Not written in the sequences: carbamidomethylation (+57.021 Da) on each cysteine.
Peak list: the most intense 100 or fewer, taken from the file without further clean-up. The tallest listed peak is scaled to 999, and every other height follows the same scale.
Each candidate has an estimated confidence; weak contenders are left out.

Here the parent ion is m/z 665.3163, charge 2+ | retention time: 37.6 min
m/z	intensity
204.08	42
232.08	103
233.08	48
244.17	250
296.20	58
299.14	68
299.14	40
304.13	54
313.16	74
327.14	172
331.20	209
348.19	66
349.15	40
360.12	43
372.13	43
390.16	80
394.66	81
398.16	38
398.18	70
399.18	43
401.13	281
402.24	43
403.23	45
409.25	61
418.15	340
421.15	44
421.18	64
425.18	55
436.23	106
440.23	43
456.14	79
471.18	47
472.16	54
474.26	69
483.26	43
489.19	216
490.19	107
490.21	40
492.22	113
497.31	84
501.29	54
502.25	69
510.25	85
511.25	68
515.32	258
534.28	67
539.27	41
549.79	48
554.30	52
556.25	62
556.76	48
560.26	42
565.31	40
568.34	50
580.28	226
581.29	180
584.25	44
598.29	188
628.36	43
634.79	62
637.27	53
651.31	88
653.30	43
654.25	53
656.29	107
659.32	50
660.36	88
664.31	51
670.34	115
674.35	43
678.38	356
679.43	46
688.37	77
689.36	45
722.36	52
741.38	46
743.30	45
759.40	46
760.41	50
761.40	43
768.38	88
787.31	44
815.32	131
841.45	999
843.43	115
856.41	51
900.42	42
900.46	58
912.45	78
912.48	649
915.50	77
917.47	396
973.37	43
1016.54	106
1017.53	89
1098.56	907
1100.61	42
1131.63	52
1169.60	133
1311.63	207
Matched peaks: 841.45 y7, 1098.56 y9, 912.48 y8, 678.38 y6, 418.15 b3, 515.32 y5, 244.17 y2, 489.19 b4, 331.20 y3, 327.14 internal YY, 1169.60 y10, 815.32 b6, 492.22 internal AWAY, 232.08 b2, 660.36 y6-H2O, 497.31 y5-H2O, 390.16 a3, 511.25 internal AYYL, 348.19 internal YLA, 549.79 y9^2, 471.18 b4-H2O, 584.25 internal WAYY, 402.24 y4, 204.08 a2
ID: CAWAYYLASPK (99%)
Modified residues: only the fixed ones
Formula: C63H88N14O16S
Calculated mass: 1328.6223 Da
Error: -3.2 ppm
Matched intensity: 49%
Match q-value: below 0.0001
Protein match: Acetyltransferase flmH (flmH, A0A0H3C854)
Location: 81-91
Protein's organism: Caulobacter vibrioides

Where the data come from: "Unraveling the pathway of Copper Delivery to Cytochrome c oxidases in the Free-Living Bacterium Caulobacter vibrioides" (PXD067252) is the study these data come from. Sample species: Caulobacter vibrioides NA1000. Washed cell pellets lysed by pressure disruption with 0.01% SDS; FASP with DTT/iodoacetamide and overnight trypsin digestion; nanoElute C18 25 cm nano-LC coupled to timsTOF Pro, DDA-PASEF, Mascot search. Sample details: strain: NA1000; material: whole cells. For digestion, trypsin was used. Source instrument: timsTOF Pro.